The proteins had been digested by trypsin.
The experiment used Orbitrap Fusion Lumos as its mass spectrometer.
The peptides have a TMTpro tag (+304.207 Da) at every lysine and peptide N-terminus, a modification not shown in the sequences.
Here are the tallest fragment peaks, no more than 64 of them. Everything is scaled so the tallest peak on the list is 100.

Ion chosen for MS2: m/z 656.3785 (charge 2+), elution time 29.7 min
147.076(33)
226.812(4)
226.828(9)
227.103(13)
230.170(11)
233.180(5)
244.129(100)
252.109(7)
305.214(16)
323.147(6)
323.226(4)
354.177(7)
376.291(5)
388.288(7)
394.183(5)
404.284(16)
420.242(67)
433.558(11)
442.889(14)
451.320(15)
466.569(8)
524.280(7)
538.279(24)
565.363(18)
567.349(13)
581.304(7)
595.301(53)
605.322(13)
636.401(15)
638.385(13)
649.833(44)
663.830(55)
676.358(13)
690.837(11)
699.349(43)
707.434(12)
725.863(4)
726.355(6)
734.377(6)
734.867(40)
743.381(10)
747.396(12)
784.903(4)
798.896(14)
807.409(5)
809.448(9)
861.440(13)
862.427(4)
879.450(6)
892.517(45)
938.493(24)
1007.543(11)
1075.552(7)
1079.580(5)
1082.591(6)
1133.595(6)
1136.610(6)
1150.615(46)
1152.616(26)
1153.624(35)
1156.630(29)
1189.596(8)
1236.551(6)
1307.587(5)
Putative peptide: N[Deamidated]GQAANK
Confidence: almost certain
Monoisotopic mass: 1310.7440 Da
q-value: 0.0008
Fragment annotation: intact tag at 305.214, b1+ at 420.242, y1+ at 451.320, y2+ at 565.363, b3+ at 605.322, y3+ at 636.401, b4+ at 676.358, y4+ at 707.434, b5+ at 747.396, b6+ at 861.440, y6+ at 892.517